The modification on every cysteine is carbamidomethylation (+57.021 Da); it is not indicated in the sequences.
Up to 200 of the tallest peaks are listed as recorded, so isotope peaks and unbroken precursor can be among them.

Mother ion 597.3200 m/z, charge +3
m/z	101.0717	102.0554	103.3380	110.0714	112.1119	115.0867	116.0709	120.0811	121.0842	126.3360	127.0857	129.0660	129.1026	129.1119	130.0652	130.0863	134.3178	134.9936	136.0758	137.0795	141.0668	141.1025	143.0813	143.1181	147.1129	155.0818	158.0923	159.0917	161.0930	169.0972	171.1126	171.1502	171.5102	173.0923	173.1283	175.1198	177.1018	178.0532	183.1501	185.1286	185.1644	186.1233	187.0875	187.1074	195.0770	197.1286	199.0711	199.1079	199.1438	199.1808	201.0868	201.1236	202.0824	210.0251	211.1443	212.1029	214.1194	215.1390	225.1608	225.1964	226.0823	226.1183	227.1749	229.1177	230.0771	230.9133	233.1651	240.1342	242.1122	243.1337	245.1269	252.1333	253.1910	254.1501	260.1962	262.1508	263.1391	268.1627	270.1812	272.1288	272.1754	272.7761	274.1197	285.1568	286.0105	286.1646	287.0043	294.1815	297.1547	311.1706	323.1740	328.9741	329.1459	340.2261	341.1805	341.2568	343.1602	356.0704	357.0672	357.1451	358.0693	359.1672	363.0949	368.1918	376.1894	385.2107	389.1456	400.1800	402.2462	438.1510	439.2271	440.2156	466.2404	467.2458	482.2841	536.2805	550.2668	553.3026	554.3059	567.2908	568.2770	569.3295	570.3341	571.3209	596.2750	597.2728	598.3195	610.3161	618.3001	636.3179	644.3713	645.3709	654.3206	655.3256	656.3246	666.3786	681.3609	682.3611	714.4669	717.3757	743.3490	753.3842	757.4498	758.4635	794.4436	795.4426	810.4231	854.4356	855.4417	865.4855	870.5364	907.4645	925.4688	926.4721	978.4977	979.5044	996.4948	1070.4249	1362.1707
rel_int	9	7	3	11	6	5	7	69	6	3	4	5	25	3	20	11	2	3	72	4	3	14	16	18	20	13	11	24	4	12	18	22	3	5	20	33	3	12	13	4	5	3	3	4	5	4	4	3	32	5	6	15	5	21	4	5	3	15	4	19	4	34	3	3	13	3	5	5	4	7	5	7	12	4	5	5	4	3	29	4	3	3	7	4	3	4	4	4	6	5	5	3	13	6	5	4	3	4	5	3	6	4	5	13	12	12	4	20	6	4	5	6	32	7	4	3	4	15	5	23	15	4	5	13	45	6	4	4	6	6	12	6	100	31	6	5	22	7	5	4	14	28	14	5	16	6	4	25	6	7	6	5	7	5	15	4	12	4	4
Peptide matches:
  AGPAAAELLAATVSTGFSR: 99%
Modified residues: none | Chemical formula: C78H128N22O26 | Monoisotopic mass: 1788.9370 Da | Matched intensity: 38% | Taxon: Homo sapiens | Order taken from the database: A1-G2, G16-F17
Peak assignments:
175.1198,y1
262.1508,y2
466.2404,y4
567.2908,y5
654.3206,y6
753.3842,y7
854.4356,y8
925.4688,y9
996.4948,y10
129.0660,b2
226.1183,b3
297.1547,b4
368.1918,b5
439.2271,b6
568.2770,b7
681.3609,b8
794.4436,b9
865.4855,b10
158.0923,y1-NH3
245.1269,y2-NH3
636.3179,y6-H2O
907.4645,y9-H2O
978.4977,y10-H2O
550.2668,b7-H2O
101.0717,a2
214.1194,int. AAA
240.1342,int. PAA
311.1706,int. PAAA
343.1602,int. AAAE
385.2107,int. AAEL
440.2156,int. PAAAE
102.0554,Imm-E
120.0811,Imm-F
129.1119,Imm-R
121.0842,Imm-F M+1
467.2458,y4 M+1
655.3256,y6 M+1
656.3246,y6 M+2
682.3611,b8 M+1
795.4426,b9 M+1
855.4417,y8 M+1
926.4721,y9 M+1
979.5044,y10-H2O M+1

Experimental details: Taxon: Homo sapiens. Conditions of this sample: material: ejaculated spermatozoa. Fragmentation type: HCD.